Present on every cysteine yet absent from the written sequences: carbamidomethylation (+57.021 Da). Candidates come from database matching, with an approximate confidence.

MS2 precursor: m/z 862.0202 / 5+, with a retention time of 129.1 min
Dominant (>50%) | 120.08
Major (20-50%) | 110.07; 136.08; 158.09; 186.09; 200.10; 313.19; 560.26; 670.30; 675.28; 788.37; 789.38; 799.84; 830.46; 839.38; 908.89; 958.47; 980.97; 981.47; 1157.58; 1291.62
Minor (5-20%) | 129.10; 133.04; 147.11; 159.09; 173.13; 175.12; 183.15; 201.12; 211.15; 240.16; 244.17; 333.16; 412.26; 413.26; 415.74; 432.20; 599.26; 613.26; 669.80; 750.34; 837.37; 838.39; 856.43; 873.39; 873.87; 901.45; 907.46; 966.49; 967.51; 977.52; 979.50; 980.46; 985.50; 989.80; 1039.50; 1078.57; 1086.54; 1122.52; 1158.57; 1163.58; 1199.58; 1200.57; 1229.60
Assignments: y1 +R at 175.12; y3 +CP at 432.20; y4 +Q at 560.26; y5 +D at 675.28; y6 +L at 788.37; y7 +I at 901.45; y8 +G at 958.47; y9 +Q at 1086.54; y10 +A at 1157.58; b11^2+ at 613.26; b12^2+ +I at 669.80; b14^2+ +ME at 799.84; b16^2+ +FA at 908.89; b23^2+ at 1291.62; y1-NH3 at 158.09; H immonium at 110.07; F immonium at 120.08; C(cam) immonium at 133.04; b12^2+ 13C at 670.30
Ranked matches:
1. GHVESHDFVGCIMEFAVNGRPLEPSQALAAQGILDQCPR (prob. 90%)
Modifications: only the fixed ones
Elemental formula: C185H289N55O58S3
Theoretical neutral mass: 4305.0518 Da
Backbone bonds with an ion: 14 of 38
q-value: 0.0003
Source protein: Protocadherin Fat 4 (FAT4, Q6V0I7)
Location: 4123-4161
Likely co-fragmented peptide: AQLVPLPPSTYVEFTVSGTDCVAK/3 at m/z 860.44, with y1 at 147.11; b2 at 200.10; b3 at 313.19; b4 at 412.26; y7 at 750.34; y8 at 837.37

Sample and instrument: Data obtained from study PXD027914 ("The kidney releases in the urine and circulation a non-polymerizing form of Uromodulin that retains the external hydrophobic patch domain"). Sample origin: Homo sapiens. Conditions of this sample: material: urine; method: Orbitrap Exploris 480, FAIMS 3 compensation voltages, 180 min gradient. The digesting enzyme was trypsin. Fragmentation: HCD.